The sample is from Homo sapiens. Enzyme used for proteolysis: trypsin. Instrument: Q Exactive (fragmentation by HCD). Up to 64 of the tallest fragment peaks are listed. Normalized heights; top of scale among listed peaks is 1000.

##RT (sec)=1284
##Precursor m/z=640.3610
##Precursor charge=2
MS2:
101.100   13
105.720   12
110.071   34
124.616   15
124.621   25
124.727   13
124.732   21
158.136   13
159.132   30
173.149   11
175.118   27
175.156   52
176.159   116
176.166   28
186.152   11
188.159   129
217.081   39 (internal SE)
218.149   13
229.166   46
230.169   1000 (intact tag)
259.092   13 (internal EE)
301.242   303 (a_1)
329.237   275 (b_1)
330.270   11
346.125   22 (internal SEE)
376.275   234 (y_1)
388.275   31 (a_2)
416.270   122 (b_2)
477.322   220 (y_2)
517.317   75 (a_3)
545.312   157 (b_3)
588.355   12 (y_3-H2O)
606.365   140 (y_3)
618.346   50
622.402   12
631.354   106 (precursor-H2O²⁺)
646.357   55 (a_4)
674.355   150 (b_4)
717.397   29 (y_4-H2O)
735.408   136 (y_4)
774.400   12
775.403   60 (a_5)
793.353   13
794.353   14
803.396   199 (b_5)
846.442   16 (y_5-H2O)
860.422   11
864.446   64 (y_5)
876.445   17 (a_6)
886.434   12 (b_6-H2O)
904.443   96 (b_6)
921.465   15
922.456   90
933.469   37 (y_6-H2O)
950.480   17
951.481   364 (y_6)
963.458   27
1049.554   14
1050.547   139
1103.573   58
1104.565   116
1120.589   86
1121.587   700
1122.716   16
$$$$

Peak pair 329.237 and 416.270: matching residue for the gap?
That is a gap of 87.033, so it matches serine (S) (residue mass 87.032).

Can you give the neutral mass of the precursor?
1278.707 Da, i.e. (m/z − 1.00728) × 2.

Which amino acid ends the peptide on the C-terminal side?
Lysine [K].

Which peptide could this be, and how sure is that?
[+229.1629]-VSEEETK[+229.1629] (confidence 99%)